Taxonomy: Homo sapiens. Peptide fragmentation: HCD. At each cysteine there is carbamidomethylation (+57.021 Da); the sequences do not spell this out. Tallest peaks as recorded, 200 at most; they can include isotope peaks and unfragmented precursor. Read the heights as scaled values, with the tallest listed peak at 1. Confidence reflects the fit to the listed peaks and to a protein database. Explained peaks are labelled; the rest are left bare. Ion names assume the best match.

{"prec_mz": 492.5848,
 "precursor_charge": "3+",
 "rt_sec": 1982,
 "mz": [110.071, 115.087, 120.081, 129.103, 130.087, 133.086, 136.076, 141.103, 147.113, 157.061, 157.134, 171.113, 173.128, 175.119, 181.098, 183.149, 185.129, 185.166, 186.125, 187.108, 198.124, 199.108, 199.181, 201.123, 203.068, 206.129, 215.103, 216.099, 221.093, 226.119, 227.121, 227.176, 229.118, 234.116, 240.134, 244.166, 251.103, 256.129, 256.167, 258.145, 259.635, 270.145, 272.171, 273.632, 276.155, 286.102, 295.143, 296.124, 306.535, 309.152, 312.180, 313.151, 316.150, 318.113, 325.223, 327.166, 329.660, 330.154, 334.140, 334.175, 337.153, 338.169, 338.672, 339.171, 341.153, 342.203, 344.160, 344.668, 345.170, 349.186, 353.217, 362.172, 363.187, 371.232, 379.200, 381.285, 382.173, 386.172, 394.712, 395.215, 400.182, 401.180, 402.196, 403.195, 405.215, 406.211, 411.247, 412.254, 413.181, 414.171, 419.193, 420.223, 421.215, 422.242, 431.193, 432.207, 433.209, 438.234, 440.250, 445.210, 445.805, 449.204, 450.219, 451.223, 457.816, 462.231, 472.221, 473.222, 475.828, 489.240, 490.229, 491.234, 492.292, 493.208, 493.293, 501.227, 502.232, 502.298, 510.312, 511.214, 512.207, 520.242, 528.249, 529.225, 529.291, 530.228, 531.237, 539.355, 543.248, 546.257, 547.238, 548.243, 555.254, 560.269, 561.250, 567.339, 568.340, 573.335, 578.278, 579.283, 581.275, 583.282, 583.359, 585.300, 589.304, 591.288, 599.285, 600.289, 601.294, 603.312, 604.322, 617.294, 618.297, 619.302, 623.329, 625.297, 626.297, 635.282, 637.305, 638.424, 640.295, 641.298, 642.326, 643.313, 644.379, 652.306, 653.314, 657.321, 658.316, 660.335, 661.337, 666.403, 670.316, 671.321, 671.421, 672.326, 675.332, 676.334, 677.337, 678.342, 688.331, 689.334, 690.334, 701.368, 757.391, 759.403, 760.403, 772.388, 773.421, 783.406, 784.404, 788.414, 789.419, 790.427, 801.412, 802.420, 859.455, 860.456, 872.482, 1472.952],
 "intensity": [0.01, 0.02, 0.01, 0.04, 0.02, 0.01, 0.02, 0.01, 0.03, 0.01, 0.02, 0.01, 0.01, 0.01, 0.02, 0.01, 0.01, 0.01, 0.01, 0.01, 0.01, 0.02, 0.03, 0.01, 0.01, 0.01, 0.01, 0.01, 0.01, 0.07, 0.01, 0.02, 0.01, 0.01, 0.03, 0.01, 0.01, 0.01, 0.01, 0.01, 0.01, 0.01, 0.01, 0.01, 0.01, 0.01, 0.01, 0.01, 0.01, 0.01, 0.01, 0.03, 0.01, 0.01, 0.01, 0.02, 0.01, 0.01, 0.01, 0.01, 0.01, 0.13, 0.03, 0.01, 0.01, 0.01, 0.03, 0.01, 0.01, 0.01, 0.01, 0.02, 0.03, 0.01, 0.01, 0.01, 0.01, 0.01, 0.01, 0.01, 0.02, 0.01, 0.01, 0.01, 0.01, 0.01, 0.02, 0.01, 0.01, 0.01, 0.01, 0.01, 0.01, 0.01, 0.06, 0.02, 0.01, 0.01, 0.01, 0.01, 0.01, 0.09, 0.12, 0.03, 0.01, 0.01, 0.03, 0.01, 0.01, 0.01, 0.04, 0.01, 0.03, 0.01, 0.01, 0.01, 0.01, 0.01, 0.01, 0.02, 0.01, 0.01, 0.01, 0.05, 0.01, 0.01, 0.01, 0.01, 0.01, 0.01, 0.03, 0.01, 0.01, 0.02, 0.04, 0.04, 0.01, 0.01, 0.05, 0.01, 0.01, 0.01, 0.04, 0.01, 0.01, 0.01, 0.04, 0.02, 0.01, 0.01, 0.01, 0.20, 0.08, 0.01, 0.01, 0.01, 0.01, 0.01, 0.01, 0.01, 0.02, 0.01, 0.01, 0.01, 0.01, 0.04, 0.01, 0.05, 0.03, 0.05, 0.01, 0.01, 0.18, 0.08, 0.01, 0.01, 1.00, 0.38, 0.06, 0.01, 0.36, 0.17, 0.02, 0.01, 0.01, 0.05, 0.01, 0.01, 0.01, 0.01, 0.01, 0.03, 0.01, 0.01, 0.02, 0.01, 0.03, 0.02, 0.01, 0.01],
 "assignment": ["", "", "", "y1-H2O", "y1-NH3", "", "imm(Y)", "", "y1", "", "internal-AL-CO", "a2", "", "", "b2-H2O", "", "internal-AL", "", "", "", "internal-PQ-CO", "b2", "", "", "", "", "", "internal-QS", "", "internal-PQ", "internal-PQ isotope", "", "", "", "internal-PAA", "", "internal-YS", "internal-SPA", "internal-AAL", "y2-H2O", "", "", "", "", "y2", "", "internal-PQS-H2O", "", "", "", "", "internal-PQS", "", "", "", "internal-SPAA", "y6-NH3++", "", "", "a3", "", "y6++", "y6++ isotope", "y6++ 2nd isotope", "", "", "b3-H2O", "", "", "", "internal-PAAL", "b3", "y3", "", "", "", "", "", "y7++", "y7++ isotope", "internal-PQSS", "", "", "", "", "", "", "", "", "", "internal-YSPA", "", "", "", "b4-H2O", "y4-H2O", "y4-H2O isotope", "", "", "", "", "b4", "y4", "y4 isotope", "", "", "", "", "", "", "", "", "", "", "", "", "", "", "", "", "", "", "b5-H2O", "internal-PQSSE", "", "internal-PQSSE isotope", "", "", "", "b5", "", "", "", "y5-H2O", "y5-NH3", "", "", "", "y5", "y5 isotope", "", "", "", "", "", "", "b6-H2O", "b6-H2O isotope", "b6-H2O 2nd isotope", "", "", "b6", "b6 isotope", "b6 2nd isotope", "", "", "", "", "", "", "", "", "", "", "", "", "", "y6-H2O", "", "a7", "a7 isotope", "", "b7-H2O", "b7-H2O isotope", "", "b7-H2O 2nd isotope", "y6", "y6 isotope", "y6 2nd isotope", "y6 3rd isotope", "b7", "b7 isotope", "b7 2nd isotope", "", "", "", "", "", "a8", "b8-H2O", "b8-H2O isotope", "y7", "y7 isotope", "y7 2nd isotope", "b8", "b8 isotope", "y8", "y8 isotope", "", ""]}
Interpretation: PTYSPAALPQSSEK
Confidence: 99%
Also possible: -
Modifications: none
Monoisotopic mass: 1474.7304 Da
Share of listed intensity explained: 79%
Order taken from the database: P1-T2